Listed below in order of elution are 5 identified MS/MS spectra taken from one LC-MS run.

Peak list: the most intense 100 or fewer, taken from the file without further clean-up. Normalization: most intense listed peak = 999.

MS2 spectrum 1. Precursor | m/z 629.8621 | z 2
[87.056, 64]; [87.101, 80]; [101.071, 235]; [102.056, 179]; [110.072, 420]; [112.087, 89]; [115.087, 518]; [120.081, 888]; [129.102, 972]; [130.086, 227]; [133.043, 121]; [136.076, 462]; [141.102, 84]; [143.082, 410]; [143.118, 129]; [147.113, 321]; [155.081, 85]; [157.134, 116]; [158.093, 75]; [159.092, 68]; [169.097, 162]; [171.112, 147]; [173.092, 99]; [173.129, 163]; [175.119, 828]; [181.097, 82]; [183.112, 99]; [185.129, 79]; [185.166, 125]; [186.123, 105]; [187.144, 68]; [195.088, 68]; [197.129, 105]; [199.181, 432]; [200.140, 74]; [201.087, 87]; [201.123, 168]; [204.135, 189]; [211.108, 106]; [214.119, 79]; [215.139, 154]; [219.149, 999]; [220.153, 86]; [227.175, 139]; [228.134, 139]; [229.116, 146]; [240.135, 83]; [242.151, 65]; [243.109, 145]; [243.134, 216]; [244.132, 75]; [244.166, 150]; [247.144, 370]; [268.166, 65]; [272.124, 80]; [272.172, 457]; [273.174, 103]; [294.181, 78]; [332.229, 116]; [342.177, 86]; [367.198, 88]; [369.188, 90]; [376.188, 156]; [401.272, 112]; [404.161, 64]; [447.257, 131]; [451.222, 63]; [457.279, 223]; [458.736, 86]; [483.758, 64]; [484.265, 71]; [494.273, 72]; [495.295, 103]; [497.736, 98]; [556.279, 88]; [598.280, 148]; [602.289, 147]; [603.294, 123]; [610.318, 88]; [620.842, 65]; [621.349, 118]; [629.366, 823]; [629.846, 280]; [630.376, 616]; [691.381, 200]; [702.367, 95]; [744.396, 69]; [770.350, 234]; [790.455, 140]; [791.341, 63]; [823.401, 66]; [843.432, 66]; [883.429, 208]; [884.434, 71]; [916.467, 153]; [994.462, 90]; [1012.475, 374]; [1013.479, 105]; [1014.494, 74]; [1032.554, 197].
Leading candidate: LINQVMLDGKK
Confidence in the match: 85%
Also possible: other [15%]
Elemental formula: C55H99N15O16S
Error: -1.5 ppm
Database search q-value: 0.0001
Assigned peaks: y1 at 147.113, y3 at 332.229, y4 at 447.257, y6 at 691.381, y7 at 790.455, y9 at 1032.554, b2 at 227.175, y1-18 at 129.102, y1-17 at 130.086, a2 at 199.181, prec-17(2+) at 621.349, imm(N) at 87.056, imm(Q) at 101.071

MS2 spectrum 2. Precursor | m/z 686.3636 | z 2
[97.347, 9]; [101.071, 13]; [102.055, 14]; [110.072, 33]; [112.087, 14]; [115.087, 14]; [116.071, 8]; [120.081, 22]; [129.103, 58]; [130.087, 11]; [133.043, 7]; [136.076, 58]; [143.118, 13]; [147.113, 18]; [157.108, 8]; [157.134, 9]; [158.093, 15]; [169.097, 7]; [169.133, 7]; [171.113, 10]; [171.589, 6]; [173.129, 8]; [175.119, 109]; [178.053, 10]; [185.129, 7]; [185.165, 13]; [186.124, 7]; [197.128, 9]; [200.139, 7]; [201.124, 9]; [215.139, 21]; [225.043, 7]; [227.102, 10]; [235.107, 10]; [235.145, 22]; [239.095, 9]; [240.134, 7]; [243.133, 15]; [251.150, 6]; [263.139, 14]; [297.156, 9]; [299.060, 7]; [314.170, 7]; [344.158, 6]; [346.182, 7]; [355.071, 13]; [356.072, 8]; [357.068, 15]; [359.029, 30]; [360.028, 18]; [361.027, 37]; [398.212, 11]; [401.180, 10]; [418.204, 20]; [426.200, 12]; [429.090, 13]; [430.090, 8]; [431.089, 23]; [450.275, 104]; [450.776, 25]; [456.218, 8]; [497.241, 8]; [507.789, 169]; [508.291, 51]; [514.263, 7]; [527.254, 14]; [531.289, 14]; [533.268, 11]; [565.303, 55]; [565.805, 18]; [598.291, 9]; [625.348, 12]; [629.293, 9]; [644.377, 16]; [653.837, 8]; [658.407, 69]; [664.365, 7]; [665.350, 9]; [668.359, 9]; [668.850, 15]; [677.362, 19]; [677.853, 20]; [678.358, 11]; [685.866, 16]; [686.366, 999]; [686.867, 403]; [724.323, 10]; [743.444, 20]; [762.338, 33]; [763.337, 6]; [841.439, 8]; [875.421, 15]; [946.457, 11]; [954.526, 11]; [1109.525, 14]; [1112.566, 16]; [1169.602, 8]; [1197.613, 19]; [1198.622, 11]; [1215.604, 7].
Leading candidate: LEDDRVLLGGER
Confidence in the match: 99%
Elemental formula: C57H98N18O21
Error: -2.0 ppm
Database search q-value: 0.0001
Assigned peaks: y1 at 175.119, y4 at 418.204, y5 at 531.289, y6 at 644.377, y7 at 743.444, y8(2+) at 450.275, y9(2+) at 507.789, y10(2+) at 565.303, b2 at 243.133, b5 at 629.293, b7 at 841.439, b8 at 954.526, b11 at 1197.613, y1-18 at 157.108, y1-17 at 158.093, y3-17 at 344.158, y4-17 at 401.180, y5-17 at 514.263, y10-17 at 1112.566, a2 at 215.139, prec-18(2+) at 677.362, prec-17(2+) at 677.853, prec(2+) at 686.366, internal LG-28 at 143.118, internal LG at 171.113, imm(E) at 102.055, imm(R-17) at 112.087, y8(2+) isotope at 450.776, y9(2+) isotope at 508.291, y10(2+) isotope at 565.805, prec-17(2+) isotope at 678.358, prec(2+) isotope at 686.867, b11 isotope at 1198.622

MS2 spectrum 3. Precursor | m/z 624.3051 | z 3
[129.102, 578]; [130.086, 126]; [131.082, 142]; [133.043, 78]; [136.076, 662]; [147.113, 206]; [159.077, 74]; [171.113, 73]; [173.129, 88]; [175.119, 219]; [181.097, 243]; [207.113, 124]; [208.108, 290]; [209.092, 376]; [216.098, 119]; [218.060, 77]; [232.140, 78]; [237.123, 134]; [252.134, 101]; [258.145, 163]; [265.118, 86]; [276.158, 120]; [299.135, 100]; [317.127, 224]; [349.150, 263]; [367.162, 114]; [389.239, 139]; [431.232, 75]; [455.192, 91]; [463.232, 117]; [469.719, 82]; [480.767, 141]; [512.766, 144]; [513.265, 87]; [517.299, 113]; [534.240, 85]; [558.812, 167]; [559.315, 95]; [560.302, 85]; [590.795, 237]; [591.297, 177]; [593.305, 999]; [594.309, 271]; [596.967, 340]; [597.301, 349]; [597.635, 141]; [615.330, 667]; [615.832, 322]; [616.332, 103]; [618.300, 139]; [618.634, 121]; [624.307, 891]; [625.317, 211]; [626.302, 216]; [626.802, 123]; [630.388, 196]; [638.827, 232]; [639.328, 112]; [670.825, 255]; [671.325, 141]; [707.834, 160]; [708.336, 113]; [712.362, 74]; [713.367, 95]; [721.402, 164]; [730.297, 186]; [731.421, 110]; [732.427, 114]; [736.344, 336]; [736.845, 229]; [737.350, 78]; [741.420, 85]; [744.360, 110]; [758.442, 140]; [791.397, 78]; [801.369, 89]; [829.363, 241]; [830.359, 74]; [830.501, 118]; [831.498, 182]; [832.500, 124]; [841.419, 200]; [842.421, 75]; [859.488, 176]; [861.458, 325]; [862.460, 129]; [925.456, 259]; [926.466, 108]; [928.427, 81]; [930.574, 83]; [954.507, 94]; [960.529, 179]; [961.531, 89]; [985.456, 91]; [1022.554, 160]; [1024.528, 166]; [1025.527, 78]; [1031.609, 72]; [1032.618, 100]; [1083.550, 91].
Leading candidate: QPASFC(cam)GVVGM(ox)KPTYGR
Confidence in the match: 99%
Elemental formula: C81H127N23O24S2
Error: +3.7 ppm
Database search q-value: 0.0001
Assigned peaks: y1 at 175.119, y2 at 232.140, y5 at 593.305, y6 at 721.402, y8 at 925.456, y8(2+) at 463.232, y9 at 1024.528, y9(2+) at 512.766, y12(2+) at 670.825, y13(2+) at 744.360, y8-64 at 861.458, y8-64(2+) at 431.232, y9-64 at 960.529, y9-64(2+) at 480.767, y12-64(2+) at 638.827, y13-64(2+) at 712.362, b2-18 at 208.108, b2-17 at 209.092, b4-17 at 367.162, b7-18 at 730.297, b8-18 at 829.363, b9-18 at 928.427, b10-18 at 985.456, prec-18(3+) at 618.300, prec(3+) at 624.307, internal C(cam)GV at 317.127, imm(C(cam)) at 133.043, imm(Y) at 136.076, y9(2+) isotope at 513.265, y5 isotope at 594.309, prec-18(3+) isotope at 618.634, y12-64(2+) isotope at 639.328, y12(2+) isotope at 671.325, y8-64 isotope at 862.460, y8 isotope at 926.466, y9-64 isotope at 961.531, y9 isotope at 1025.527

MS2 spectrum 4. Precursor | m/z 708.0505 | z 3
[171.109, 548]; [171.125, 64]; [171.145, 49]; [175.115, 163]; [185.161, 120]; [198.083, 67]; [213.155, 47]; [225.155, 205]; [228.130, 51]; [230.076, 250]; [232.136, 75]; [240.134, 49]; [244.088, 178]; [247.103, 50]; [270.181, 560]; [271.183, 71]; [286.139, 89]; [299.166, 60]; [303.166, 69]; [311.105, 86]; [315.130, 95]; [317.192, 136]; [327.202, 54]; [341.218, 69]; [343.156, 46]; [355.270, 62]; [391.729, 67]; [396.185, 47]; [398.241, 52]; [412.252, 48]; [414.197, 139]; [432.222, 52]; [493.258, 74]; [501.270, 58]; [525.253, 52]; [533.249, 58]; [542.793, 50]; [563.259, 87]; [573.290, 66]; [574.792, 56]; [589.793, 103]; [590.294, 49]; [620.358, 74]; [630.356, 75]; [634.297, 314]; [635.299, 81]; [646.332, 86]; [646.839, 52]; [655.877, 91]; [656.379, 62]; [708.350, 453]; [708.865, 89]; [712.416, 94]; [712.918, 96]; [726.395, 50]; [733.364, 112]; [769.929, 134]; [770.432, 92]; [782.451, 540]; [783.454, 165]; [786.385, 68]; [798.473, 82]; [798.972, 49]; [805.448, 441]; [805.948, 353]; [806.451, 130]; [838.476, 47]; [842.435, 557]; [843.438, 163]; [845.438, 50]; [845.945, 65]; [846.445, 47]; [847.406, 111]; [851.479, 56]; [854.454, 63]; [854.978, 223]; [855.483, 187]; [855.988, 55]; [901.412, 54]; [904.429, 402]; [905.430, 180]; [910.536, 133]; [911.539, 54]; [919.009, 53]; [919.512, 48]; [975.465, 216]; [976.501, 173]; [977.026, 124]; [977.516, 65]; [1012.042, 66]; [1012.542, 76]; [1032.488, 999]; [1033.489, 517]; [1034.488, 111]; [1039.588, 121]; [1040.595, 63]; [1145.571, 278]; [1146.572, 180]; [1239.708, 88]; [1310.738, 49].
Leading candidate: VADQVADLASIEKPPKVEGR
Confidence in the match: 90%
Elemental formula: C92H156N26O31
Error: -6.3 ppm
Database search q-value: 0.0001
Assigned peaks: y7 at 782.451, y7(2+) at 391.729, y9 at 1039.588, y11 at 1239.708, y11(2+) at 620.358, y12 at 1310.738, y12(2+) at 655.877, y13(2+) at 712.416, y14(2+) at 769.929, y15(2+) at 805.448, y16(2+) at 854.978, y17(2+) at 919.009, y19(2+) at 1012.042, b3 at 286.139, b4 at 414.197, b4-18 at 396.185, internal ADQ at 315.130, y12(2+) isotope at 656.379, y13(2+) isotope at 712.918, y14(2+) isotope at 770.432, y7 isotope at 783.454, y15(2+) isotope at 805.948, y15(2+) 2nd isotope at 806.451, y16(2+) isotope at 855.483, y16(2+) 2nd isotope at 855.988, y17(2+) isotope at 919.512, y19(2+) isotope at 1012.542, y9 isotope at 1040.595
Likely also present: VAVIGAGNVAMDAAR [z=2] - b3 at 270.181, y3 at 317.192, y4 at 432.222, y5 at 563.259, y6 at 634.297, y7 at 733.364, y8 at 847.406, y9 at 904.429, y10 at 975.465, y11 at 1032.488, y12 at 1145.571

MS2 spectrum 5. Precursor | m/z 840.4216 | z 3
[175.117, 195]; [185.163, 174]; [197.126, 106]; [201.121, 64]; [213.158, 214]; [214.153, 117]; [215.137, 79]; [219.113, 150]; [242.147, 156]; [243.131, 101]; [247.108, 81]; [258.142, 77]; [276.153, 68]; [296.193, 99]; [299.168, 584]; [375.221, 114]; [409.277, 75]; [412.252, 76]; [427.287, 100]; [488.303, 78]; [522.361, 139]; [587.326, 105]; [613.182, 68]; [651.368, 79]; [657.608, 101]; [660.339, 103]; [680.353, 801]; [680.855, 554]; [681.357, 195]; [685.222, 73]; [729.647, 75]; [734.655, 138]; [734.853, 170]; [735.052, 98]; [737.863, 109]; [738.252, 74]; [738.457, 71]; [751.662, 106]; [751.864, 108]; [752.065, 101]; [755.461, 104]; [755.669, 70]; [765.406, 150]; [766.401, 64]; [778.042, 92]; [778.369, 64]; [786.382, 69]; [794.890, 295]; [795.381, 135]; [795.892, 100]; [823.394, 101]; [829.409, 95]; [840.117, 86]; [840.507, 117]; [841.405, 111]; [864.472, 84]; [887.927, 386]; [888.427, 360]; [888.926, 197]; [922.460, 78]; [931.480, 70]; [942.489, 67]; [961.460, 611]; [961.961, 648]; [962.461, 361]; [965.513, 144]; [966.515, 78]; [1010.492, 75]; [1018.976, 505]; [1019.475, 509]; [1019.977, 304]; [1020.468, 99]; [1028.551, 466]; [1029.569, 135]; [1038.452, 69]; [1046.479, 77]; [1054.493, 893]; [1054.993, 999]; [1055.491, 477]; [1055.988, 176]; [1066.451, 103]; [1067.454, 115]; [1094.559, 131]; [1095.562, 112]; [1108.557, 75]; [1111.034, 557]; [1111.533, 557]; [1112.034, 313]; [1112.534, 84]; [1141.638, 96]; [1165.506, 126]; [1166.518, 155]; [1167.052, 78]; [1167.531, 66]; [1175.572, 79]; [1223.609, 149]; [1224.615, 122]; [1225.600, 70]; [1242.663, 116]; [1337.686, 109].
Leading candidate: GLQIADFWNDGELTLGC(cam)IAGGRR
Confidence in the match: 90%
Elemental formula: C109H171N33O34S
Error: +1.7 ppm
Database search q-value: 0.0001
Assigned peaks: y1 at 175.117, y11(2+) at 587.326, y13(2+) at 680.353, y14(2+) at 737.863, y15(2+) at 794.890, y16(2+) at 887.927, y17(2+) at 961.460, y18(2+) at 1018.976, y19(2+) at 1054.493, y20(2+) at 1111.034, b3 at 299.168, b4 at 412.252, y8-17 at 829.409, y9-17 at 942.489, y15-17(2+) at 786.382, internal LT-18 at 197.126, internal LQ-28 at 214.153, internal LT at 215.137, internal LQ at 242.147, internal EL at 243.131, y13(2+) isotope at 680.855, y13(2+) 2nd isotope at 681.357, y16(2+) isotope at 888.427, y16(2+) 2nd isotope at 888.926, y17(2+) isotope at 961.961, y17(2+) 2nd isotope at 962.461, y18(2+) isotope at 1019.475, y18(2+) 2nd isotope at 1019.977, y19(2+) isotope at 1054.993, y19(2+) 2nd isotope at 1055.491, y19(2+) 3rd isotope at 1055.988, y20(2+) isotope at 1111.533, y20(2+) 2nd isotope at 1112.034, y20(2+) 3rd isotope at 1112.534

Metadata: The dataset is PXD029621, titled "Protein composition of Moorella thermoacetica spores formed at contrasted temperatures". The sample derives from Moorella thermoacetica ATCC 39073. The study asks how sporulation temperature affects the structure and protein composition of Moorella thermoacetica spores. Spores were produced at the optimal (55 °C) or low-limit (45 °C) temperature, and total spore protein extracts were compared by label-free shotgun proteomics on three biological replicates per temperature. Sample conditions: strain: ATCC 39073; material: spores; treatment: sporulation at 55 °C; medium: meat liver agar; extract: total spore protein extract. Protease: trypsin. Tandem mass spectra were obtained on Exactive Plus by means of HCD fragmentation.